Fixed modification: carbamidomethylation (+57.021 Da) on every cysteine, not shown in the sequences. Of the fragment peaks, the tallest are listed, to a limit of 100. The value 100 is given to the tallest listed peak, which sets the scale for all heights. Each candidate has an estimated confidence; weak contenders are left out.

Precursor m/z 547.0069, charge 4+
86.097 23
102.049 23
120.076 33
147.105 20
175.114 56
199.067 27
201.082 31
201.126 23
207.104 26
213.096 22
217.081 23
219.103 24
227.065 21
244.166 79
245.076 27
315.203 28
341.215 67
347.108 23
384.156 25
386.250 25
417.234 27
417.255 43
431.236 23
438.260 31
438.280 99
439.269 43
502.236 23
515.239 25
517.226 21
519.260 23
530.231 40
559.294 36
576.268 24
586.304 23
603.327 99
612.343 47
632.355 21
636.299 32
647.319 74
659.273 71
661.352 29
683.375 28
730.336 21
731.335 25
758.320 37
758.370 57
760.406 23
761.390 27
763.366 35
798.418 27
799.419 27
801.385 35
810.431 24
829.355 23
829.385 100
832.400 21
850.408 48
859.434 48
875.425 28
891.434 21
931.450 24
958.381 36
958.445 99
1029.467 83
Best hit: (ac)-SDEREVAEAATGEDASSPPPK, 99%
Modifications: acetylation on the N-terminus; Molecular formula: C89H141N25O39; Monoisotopic mass: 2183.9819 Da; Backbone bonds with an ion: 10 of 20; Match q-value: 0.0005; Protein match: Synaptic vesicle membrane protein VAT-1 homolog (VAT1, Q99536); Location: 2-22; Taxon: Homo sapiens; Order not shown by the fragments: S1-D2, E3-R4, E8-A9, A10-D14, S16-P18, P20-K21
Fragment assignments: 244.166: y2, 341.215: y3, 612.343: y6, 683.375: y7, 245.076: b2, 530.231: b4, 659.273: b5, 758.320: b6, 829.355: b7, 1029.467: b9, 227.065: b2-H2O, 217.081: a2, 730.336: a6

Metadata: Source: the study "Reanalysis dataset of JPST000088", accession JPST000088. The sample is from Homo sapiens. Digestion was done with trypsin. For these measurements the instrument was TripleTOF 5600.